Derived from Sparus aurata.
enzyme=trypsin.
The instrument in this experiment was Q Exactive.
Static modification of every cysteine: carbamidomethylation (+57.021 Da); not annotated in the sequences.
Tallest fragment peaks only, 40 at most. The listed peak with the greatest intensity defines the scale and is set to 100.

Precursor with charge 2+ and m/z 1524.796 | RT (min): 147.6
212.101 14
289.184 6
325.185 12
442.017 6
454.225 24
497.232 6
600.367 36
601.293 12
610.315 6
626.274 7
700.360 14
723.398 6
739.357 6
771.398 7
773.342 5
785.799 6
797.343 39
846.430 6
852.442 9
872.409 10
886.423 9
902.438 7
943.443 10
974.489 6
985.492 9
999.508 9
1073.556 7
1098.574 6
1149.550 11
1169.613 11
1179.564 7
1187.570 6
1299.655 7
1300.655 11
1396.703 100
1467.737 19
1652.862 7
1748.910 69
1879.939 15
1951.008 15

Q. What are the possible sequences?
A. LIGDPNLEFVAMPALAPPEVQMDPTLAAK (confidence 99%)

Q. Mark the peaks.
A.
289.18	y3
600.37	y6
846.43	y8
974.49	y9
1073.56	y10
1299.66	y12
1396.70	y13
1467.74	y14
1748.91	y17
1879.94	y18
610.32	b6
723.40	b7
852.44	b8
999.51	b9
1098.57	b10
1169.61	b11
1300.66	b12
1652.86	b16
212.10	int. PN
325.19	int. PNL
454.23	int. PNLE
601.29	int. PNLEF
700.36	int. PNLEFV

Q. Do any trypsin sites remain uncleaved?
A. No missed cleavages.

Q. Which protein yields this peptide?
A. GTP-binding nuclear protein Ran (RAN, A0A671V8D0), residues 184 to 212.

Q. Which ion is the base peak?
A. m/z 1396.703, ion y13, the last 13 residues (PPEVQMDPTLAAK), charge 1+.